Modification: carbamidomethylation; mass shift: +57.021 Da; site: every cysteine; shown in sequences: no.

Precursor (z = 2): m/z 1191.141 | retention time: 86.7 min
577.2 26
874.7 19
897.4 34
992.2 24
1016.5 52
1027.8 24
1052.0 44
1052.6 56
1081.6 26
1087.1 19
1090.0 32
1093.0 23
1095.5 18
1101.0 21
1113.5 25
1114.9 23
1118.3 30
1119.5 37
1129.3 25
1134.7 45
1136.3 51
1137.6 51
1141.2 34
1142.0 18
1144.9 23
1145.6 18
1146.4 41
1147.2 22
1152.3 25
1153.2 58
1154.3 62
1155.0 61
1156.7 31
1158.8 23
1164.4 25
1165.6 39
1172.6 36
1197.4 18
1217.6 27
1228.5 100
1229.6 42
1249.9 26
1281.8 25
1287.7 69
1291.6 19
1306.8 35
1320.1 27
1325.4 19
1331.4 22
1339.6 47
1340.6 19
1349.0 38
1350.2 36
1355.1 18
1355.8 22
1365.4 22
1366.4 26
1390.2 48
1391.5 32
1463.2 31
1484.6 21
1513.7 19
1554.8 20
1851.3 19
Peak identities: no ion series assigned
Leading candidate: not identified
Precursor neutral mass: 2380.267 Da

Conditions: Cleaved with trypsin. Fragmentation by CID. The fragment scans are low resolution (about ±0.5 m/z).